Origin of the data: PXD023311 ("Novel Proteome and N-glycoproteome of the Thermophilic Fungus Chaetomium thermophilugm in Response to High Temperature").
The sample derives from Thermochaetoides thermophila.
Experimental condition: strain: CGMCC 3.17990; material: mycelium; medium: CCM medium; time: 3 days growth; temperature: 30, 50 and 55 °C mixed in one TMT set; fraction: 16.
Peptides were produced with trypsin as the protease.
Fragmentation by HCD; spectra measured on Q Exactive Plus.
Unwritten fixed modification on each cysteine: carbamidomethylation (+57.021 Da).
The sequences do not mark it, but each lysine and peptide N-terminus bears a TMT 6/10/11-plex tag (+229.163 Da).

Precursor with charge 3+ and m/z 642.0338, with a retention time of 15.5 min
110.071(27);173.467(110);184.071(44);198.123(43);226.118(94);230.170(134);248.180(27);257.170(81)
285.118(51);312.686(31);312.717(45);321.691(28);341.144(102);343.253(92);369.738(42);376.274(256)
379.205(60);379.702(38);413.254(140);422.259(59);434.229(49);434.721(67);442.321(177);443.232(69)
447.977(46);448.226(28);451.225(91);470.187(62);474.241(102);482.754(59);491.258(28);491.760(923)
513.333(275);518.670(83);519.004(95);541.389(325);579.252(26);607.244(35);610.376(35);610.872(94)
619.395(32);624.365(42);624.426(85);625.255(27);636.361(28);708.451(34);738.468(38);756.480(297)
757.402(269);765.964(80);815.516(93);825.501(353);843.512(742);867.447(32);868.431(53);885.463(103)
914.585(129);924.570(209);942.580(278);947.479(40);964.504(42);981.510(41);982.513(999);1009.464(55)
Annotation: 376.274 is y1 +K, 513.333 is y2 +H, 257.170 is y2++, 321.691 is y3++ +E, 757.402 is y4 +D, 379.205 is y4++, 885.463 is y5 +Q, 443.232 is y5++, 982.513 is y6 +P, 491.760 is y6++, 343.253 is b1 +I, 442.321 is b2 +V, 541.389 is b3 +V, 756.480 is b5 +TN, 843.512 is b6 +S, 942.580 is b7 +V, 624.365 is y3-H2O, 312.686 is y3-H2O++, 867.447 is y5-H2O, 868.431 is y5-NH3, 434.229 is y5-H2O++, 434.721 is y5-NH3++, 964.504 is y6-H2O, 482.754 is y6-H2O++, 624.426 is b4-H2O, 738.468 is b5-H2O, 825.501 is b6-H2O, 924.570 is b7-H2O, 815.516 is a6, 914.585 is a7, 636.361 is precursor-NH3+++, 198.123 is int. PQ-CO, 226.118 is int. PQ, 341.144 is int. PQD, 470.187 is int. PQDE, 607.244 is int. PQDEH, 110.071 is H immonium, 230.170 is intact tag
Call: IVVTNSVPQDEHK
Confidence: confident
Modified residues: only the fixed ones | Theoretical neutral mass: 1923.0831 Da | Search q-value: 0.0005 | From protein: ribose-phosphate diphosphokinase (CTHT_0004740, G0RXY6) | Location: 387-399 | Protein's organism: Chaetomium thermophilum | Measured neutral mass: 1923.080 Da | Residues the ladder does not order: T4-N5